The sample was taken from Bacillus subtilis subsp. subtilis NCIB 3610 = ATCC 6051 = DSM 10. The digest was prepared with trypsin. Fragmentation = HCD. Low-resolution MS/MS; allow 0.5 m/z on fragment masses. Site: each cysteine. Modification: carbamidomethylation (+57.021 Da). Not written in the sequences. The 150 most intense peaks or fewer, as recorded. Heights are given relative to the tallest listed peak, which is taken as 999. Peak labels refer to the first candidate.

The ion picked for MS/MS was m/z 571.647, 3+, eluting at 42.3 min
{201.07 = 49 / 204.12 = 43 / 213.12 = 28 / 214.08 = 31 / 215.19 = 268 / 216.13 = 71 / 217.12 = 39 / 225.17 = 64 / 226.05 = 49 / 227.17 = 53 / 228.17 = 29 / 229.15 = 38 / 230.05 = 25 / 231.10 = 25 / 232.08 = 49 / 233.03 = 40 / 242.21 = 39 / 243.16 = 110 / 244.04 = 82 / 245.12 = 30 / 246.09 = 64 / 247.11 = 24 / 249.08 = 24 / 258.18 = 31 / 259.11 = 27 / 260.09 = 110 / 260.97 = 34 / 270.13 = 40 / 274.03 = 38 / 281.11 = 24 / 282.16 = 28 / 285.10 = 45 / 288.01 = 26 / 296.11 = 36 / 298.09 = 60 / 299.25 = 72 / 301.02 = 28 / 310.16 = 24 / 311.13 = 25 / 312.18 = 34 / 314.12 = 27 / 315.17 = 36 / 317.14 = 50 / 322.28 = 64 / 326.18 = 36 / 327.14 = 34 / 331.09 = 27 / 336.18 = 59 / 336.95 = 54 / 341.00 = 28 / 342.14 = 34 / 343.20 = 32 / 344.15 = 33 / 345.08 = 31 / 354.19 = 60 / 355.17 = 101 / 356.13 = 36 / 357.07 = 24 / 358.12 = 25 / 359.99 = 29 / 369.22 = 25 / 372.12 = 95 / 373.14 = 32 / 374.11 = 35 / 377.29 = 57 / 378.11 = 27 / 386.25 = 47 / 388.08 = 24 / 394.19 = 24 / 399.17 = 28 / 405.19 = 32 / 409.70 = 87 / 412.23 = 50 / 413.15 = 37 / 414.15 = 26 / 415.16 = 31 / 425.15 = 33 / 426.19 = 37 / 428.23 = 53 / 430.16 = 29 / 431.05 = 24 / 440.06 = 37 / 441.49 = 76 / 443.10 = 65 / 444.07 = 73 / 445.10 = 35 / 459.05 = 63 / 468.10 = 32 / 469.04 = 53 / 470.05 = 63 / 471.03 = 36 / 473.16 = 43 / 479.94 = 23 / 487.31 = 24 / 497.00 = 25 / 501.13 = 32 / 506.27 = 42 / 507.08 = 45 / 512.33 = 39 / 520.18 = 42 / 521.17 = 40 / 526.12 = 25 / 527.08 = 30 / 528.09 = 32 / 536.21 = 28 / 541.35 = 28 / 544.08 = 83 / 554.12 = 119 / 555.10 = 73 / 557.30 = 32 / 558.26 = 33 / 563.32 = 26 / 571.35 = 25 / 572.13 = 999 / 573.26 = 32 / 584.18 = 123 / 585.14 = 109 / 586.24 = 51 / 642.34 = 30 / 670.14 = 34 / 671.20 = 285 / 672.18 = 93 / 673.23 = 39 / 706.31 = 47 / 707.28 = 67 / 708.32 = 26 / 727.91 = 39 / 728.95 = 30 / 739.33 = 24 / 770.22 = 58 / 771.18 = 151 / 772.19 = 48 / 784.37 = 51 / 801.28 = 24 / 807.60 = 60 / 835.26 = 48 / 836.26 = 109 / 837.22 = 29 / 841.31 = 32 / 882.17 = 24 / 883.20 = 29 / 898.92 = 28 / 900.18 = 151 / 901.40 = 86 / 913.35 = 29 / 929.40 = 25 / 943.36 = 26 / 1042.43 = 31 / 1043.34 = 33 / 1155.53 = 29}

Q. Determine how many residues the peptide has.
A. 15 residues.

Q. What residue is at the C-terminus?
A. Lysine [K].

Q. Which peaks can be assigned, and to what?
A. 204.12 y2 | 317.14 y3 | 784.37 y7 | 913.35 y8 | 1155.53 y10 | 642.34 y11^2 | 807.60 y14^2 | 260.09 b2 | 430.16 b4 | 558.26 b5 | 929.40 b8 | 671.20 y6 or b6

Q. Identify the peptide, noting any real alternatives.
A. VCIGKIEELPEQLGK
Estimated probability: 99%

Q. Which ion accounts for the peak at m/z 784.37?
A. The signal at m/z 784.37 is annotated y7: the last 7 residues (LPEQLGK), charge 1+.

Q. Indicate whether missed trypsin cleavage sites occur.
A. The enzyme failed to cut after K5, giving a count of 1.

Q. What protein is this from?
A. Assimilatory nitrite reductase [NAD(P)H] small subunit (nasE, P42436), residues 9 to 23.